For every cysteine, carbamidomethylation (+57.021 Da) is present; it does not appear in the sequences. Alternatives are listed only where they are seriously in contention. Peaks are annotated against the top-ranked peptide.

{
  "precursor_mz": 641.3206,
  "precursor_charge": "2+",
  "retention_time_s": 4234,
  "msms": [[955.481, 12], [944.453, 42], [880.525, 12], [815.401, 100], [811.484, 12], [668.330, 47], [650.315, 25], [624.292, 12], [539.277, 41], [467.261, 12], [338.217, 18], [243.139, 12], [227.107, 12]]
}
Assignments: 539.277 = y(5), 668.330 = y(6), 815.401 = y(7), 944.453 = y(8), 650.315 = y(6)-H2O
Proposed peptide: [Gln->pyro-Glu]-QLLEFESFSAK (probable)
Molecular formula: C60H88N12O19; Theoretical neutral mass: 1280.6289 Da; Share of listed intensity explained: 72%; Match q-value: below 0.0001; Species: Mus musculus; Stretches of unproven order: Q1-L3, S7-K11

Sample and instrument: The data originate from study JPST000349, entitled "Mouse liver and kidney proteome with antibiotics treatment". The sample was taken from Mus musculus. The peptides result from digestion with trypsin. Instrument | TripleTOF 5600.